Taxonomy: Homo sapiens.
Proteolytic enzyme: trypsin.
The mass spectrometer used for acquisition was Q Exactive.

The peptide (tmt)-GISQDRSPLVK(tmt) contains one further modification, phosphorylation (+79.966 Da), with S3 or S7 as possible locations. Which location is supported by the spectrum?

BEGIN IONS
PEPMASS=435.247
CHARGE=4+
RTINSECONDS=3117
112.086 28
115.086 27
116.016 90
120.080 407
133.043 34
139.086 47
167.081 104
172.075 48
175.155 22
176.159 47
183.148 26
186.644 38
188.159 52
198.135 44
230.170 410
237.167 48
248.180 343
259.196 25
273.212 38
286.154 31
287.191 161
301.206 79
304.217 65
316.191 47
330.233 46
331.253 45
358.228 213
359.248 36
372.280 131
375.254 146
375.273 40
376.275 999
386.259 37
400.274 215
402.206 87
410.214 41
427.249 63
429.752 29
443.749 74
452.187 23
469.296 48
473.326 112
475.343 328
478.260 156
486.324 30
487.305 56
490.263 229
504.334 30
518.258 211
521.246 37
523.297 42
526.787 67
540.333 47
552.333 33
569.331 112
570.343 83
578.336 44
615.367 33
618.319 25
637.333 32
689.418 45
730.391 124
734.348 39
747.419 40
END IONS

The modification is assigned to S7: (tmt)-GISQDRS(ph)PLVK(tmt). The observation of b6 2+ at 443.749, b3 at 487.305 and b5 at 730.391 is consistent with S7 and inconsistent with S3.

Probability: 99%
Fragment annotation: {"112.086": "immonium R-NH3", "230.170": "cleaved tag", "259.196": "a1", "287.191": "b1", "359.248": "y1-NH3", "372.280": "a2", "376.275": "y1", "400.274": "b2", "443.749": "b6 2+", "469.296": "b3-H2O", "475.343": "y2", "478.260": "b7-H3PO4 2+", "487.305": "b3", "526.787": "b8-H3PO4 2+", "615.367": "b4", "730.391": "b5"}